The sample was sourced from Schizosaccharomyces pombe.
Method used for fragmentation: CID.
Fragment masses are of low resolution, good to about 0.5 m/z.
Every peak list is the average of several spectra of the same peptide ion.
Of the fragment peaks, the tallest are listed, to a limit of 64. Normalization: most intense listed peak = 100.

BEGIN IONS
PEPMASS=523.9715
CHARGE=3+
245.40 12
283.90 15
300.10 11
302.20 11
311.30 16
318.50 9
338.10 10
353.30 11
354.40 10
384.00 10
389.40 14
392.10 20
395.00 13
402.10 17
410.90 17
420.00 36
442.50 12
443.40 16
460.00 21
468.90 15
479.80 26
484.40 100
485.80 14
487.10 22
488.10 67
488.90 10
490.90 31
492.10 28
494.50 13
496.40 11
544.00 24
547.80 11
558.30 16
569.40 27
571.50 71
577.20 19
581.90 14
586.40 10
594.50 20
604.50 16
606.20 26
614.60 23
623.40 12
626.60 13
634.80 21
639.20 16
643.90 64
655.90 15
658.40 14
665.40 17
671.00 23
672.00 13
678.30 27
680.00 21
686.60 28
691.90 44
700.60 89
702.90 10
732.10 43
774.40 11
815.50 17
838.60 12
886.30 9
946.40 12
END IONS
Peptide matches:
#1 GIIVEGYGPLSPLVR | 0.99
Mods: none | Monoisotopic mass: 1568.8926 Da | Matched intensity: 31% | Protein match: NAD/NADP-dependent indole-3-acetaldehyde reductase (SPAC19G12.09, O13848) | Location: 187-201 | Protein's organism: Schizosaccharomyces pombe | Residues whose order the peaks leave open: G1-I2, E5-G6, G8-L10, P12-R15
Fragment annotation: 484.40: y4; 700.60: y13^2+; 571.50: y5; 643.90: y12^2+; 420.00: y8^2+; 569.40: b6; 544.00: b11^2+; 594.50: y11^2+; 838.60: y8